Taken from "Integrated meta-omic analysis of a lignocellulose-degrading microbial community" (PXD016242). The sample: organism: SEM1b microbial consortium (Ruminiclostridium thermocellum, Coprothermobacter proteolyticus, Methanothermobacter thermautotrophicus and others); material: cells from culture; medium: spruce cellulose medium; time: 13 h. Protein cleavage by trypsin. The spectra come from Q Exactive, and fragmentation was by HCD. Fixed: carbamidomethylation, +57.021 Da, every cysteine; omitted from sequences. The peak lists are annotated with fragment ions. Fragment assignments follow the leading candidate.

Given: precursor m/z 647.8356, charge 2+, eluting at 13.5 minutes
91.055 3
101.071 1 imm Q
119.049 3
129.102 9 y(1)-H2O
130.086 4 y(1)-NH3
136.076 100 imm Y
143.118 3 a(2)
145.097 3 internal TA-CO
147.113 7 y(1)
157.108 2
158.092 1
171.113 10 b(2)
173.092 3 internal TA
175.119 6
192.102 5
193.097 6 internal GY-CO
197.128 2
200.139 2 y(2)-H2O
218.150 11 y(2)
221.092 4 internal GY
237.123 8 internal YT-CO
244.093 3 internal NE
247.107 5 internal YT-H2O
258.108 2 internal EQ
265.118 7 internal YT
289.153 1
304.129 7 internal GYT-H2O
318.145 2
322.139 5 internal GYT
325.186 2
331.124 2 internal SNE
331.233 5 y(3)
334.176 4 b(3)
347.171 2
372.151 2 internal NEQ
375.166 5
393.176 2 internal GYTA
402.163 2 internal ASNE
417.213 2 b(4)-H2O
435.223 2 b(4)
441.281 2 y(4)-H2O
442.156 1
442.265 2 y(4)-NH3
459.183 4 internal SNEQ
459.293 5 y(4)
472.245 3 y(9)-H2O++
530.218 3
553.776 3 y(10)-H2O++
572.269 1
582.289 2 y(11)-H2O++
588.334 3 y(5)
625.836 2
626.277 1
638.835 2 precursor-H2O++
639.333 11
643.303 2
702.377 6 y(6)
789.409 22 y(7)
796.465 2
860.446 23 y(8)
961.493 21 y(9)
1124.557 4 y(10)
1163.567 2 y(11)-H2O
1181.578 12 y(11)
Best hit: IGYTASNEQIAK
P(correct): 99%
Alternatives: none
Mods: none | Elemental formula: C56H91N15O20 | Theoretical neutral mass: 1293.6565 Da | Mass error: +0.1 ppm | Cleavages seen: 11 of 11 | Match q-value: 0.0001 | Protein match: Aminotransferase (Cthe_0755, A3DDG1) | Location: 246-257